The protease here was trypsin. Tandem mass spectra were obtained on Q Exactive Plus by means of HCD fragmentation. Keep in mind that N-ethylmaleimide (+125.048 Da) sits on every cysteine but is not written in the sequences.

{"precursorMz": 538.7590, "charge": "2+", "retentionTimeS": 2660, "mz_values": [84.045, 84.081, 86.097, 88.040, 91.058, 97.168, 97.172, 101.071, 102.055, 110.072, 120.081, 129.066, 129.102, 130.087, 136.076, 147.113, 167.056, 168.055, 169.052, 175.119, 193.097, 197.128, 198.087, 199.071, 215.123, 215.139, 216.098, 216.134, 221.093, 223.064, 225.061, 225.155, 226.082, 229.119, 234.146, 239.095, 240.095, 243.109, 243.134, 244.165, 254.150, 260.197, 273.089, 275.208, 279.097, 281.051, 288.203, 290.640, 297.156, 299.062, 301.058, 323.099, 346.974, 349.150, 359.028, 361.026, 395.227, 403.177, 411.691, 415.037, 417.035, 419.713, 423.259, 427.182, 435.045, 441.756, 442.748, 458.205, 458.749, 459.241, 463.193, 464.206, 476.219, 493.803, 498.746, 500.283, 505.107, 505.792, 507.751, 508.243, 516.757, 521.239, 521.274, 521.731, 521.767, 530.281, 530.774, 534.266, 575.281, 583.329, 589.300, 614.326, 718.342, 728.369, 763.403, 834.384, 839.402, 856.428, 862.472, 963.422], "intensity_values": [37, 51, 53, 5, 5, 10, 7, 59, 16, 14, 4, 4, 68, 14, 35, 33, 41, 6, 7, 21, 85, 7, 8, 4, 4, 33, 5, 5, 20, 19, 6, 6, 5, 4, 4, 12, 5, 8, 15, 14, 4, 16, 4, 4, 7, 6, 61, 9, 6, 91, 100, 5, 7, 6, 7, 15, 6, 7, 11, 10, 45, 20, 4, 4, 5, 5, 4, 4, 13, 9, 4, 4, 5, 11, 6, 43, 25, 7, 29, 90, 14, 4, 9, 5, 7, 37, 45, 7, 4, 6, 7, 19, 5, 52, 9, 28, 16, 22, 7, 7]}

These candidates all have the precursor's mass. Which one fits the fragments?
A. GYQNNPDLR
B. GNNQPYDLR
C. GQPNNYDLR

Selected: A, GYQNNPDLR.

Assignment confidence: high
Ion assignments: {"a2": 193.097, "y2": 288.203, "imm. Q": 101.071, "imm. L/I": 86.097, "y6": 728.369, "y4": 500.283, "imm. Q-NH3": 84.045, "imm. Y": 136.076, "y7": 856.428, "y1": 175.119, "y7-H2O^2": 419.713, "b2": 221.093, "y5": 614.326, "y7-NH3": 839.402, "b3": 349.150, "imm. D": 88.040, "b4": 463.193}